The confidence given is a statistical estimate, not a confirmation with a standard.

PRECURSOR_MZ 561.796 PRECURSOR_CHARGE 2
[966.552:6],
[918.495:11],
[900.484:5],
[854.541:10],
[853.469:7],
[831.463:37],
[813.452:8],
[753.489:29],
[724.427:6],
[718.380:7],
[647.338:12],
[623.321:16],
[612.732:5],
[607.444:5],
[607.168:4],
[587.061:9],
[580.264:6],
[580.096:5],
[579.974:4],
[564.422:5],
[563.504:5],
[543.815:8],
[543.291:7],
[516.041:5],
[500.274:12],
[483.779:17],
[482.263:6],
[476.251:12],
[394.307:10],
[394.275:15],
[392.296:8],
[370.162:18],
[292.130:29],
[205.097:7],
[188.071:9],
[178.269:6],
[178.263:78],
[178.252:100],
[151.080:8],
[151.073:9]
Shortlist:
1. EVGTIFALSW	high
PTMs: none
Formula: C54H79N11O15
Monoisotopic mass: 1121.5757 Da
Intensity explained: 29%
Backbone bonds with an ion: 5 of 9
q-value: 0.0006
Protein: TBC1 domain family member 20 (TBC1D20, Q96BZ9)
Protein positions: 211-220
Organism: Homo sapiens
Ion assignments:
mz,ion
205.097,y1
292.130,y2
476.251,y4
623.321,y5
500.274,b5
647.338,b6
718.380,b7
831.463,b8
918.495,b9
482.263,b5-H2O
813.452,b8-H2O
900.484,b9-H2O
Looks chimeric with: GVIEKLLTSY/2 at m/z 561.82, with y3 370.162, y6 724.427, b7 753.489, y7 853.469, b8 854.541, y8 966.552

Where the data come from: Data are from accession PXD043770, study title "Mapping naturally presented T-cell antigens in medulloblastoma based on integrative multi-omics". Species of origin: Homo sapiens. Experimental condition: material: brain tumor tissue; clinical group: medulloblastoma; extract: HLA class I immunoprecipitation (W6/32). Peptides analyzed as is, no protease digest. Peptides were fragmented with CID and the spectra were recorded on Orbitrap Fusion Lumos.